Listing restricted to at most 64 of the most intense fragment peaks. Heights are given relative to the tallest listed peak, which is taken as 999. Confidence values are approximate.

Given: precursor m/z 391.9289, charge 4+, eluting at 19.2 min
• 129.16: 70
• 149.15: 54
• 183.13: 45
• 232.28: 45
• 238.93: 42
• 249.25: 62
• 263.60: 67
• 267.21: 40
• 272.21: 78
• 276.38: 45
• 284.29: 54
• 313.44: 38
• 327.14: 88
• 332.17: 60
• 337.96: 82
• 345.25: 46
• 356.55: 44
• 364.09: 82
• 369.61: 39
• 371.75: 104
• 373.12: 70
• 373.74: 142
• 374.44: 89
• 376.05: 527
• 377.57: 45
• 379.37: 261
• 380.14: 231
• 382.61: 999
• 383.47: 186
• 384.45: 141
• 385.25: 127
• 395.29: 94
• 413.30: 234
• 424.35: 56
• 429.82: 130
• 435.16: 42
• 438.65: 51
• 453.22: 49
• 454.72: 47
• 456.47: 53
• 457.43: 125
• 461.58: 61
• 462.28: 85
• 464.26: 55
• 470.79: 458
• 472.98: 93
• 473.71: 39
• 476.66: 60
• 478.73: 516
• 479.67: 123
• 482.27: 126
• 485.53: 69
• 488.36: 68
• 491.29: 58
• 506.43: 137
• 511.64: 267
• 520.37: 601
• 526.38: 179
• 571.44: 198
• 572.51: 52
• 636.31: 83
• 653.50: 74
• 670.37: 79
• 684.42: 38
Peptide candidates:
- M(ox)MRDM(ox)ENVLEHK (confidence 0.50)
- MM(ox)RDM(ox)ENVLEHK (confidence 0.35)
- M(ox)M(ox)RDMENVLEHK (confidence 0.10)
The doubt is over which residue is modified.
Annotation (best match):
395.29: y3-H2O
413.30: y3
429.82: y10 3+
435.16: b3
470.79: b7 2+
520.37: b8 2+
526.38: y4

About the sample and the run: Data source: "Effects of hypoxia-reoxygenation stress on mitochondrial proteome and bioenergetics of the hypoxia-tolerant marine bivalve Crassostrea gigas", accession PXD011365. Origin (species): Magallana gigas. Sample conditions: material: gill mitochondria. Proteins were proteolysed with trypsin. The method of fragmentation was CID. MS2 resolution: low (0.5 m/z tolerance).